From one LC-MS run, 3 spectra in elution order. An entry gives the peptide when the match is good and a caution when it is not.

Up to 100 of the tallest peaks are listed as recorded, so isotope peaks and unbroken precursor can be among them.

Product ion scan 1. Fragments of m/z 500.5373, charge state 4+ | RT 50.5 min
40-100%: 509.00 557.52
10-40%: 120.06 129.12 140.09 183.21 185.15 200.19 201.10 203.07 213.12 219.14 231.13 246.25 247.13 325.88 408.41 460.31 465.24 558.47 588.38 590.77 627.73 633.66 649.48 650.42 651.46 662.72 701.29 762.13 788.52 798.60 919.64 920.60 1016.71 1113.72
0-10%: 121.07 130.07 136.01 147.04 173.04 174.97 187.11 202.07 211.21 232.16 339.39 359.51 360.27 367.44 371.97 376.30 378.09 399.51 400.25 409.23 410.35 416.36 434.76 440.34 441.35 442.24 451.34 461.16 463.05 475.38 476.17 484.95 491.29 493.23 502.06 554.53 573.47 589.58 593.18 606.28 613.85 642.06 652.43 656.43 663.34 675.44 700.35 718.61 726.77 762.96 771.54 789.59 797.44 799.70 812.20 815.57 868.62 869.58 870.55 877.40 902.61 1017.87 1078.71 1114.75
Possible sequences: unknown
Measured neutral mass: 1998.120 Da

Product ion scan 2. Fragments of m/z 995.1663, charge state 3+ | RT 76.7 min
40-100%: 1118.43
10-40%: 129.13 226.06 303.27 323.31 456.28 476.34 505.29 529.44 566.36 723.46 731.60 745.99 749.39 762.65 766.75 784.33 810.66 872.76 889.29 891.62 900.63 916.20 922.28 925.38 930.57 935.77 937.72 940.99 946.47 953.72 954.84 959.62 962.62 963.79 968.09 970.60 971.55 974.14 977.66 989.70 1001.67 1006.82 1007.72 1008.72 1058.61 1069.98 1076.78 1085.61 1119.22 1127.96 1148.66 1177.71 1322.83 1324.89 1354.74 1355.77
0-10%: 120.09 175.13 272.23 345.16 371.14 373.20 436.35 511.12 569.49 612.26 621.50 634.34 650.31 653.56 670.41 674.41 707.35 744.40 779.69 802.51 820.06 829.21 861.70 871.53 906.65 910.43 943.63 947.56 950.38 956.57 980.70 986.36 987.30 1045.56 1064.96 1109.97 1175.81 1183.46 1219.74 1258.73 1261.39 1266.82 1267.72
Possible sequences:
- VGVGSM[+15.9949]SDPPKIPGLAHFTEHMLFQGSK (confidence 0.99)
Formula: C133H207N35O39S2; Monoisotopic mass: 2982.4732 Da; Measured neutral mass: 2982.477 Da
Annotated peaks: 1118.43 -> y20(2+), 900.63 -> y16(2+), 749.39 -> b8, 129.13 -> a2 or y1-H2O, 1177.71 -> y10, 566.36 -> y5, 925.38 -> b10-H2O, 120.09 -> imm F, 1175.81 -> y21(2+), 634.34 -> b7

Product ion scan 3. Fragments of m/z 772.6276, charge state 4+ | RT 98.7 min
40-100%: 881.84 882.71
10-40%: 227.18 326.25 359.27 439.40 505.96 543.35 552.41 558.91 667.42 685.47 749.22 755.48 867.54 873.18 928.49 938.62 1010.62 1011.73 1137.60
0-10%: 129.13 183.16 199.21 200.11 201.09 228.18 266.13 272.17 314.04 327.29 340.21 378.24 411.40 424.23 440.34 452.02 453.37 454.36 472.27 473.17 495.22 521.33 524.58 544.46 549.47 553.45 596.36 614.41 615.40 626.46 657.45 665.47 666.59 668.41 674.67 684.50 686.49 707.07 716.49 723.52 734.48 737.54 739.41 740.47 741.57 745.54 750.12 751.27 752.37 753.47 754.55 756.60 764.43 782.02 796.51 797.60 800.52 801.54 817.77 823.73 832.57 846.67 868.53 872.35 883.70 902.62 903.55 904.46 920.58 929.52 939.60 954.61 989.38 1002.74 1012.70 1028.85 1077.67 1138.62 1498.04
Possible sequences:
- VKEDVIAM[+15.9949]LTSETEM[+15.9949]LQAQAAEATANYK (confidence 0.99)
Formula: C130H215N33O49S2; Monoisotopic mass: 3086.4788 Da; Measured neutral mass: 3086.481 Da
Annotated peaks: 938.62 -> y9, 867.54 -> y8, 667.42 -> y6, 755.48 -> b7, 543.35 -> a5, 1137.60 -> y11, 558.91 -> b10(2+), 796.51 -> y7, 596.36 -> y5, 902.62 -> b8, 939.60 -> y9 isotope, 472.27 -> b4, 684.50 -> b6, 668.41 -> y6 isotope, 340.21 -> b3-NH3, 756.60 -> b7 isotope, 868.53 -> y8 isotope, 424.23 -> y3, 1138.62 -> y11 isotope, 903.55 -> b8 isotope, 920.58 -> y9-H2O, 129.13 -> y1-H2O, 782.02 -> b14(2+), 378.24 -> b7(2+), 737.54 -> b7-H2O

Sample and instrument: The sample derives from Toxoplasma gondii. Cryo-EM structures of the Toxoplasma gondii conoid complexes were determined and conoid proteins identified. Proteomics of isolated conoid preparations (gel-separated, pooled sections) supported protein identification; a single run is deposited. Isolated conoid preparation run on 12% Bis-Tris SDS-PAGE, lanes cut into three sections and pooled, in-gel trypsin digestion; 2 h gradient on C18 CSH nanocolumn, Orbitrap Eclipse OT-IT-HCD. The protease used was trypsin. Note that the instrument was Orbitrap Eclipse. Fragment masses are of low resolution, good to about 0.5 m/z.